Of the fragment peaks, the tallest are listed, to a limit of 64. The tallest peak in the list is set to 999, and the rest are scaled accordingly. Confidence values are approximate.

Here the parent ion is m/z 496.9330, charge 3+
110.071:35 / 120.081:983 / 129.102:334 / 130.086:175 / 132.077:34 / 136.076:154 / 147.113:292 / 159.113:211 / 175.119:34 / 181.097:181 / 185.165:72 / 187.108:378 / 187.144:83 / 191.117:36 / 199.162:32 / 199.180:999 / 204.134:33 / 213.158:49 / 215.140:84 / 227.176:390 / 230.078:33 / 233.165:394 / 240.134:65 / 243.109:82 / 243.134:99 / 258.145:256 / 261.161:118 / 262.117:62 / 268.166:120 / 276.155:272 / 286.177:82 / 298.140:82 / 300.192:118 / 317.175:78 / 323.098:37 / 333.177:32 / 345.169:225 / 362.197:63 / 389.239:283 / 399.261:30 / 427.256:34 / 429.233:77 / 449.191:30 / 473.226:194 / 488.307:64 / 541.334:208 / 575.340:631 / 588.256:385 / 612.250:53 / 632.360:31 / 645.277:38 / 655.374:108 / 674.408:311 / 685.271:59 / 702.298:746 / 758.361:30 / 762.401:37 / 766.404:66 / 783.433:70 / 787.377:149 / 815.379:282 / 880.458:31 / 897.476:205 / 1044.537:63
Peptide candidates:
- [+57.0215]-RMQDNLVSVIEK (more likely than not)
Precursor neutral mass: 1487.777 Da
Interpreted peaks: y1-H2O+ 129.102, y1-NH3+ 130.086, y1+ 147.113, y2-H2O+ 258.145, int VSV-H2O 268.166, y2+ 276.155, int VSV 286.177, int LVS 300.192, a2+ 317.175, b2+ 345.169, y3+ 389.239, int LVSV 399.261, int SVIE 429.233, b3+ 473.226, y4+ 488.307, y5+ 575.340, b4+ 588.256, y6+ 674.408, b5-NH3+ 685.271, b5+ 702.298, b6+ 815.379

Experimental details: Experimental condition: organism: Helicobacter pylori. The peptides result from digestion with trypsin.